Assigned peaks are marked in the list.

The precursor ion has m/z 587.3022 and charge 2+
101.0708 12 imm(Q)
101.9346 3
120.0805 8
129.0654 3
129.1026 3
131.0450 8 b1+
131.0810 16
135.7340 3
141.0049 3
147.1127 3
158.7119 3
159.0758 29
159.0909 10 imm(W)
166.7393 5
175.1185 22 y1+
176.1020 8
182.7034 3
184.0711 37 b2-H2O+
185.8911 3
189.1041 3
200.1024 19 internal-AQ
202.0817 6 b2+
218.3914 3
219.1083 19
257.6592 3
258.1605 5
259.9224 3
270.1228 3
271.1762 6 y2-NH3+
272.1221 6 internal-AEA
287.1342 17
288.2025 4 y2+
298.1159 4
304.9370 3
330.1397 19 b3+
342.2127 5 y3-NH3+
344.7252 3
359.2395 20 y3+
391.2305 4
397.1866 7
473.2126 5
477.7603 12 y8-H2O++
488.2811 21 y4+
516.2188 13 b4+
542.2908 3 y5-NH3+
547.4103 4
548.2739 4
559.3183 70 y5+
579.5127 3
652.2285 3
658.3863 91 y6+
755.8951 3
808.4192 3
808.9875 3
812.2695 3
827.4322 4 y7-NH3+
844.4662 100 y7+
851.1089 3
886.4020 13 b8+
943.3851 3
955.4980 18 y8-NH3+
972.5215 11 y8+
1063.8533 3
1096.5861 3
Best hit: [Carbamyl]-SAQWVAEALR
Reliability: 0.99
PTMs: carbamylation on the N-terminus
Chemical formula: C51H80N16O16
Monoisotopic mass: 1172.5938 Da
Explained intensity: 71%
Bonds covered: 9 of 9
Species: Homo sapiens
Measured neutral mass: 1172.590 Da

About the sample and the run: Sample origin: Homo sapiens. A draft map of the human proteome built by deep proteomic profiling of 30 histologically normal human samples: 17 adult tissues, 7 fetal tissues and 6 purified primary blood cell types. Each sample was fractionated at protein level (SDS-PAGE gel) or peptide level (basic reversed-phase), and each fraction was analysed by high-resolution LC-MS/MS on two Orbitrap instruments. Sample conditions: clinical group: histologically normal; time: adult; material: liver; extract: basic reversed-phase peptide fractionation; method: basic reversed-phase fractionation, LTQ Orbitrap Velos; fraction: 12. The peptide ions were fragmented by HCD.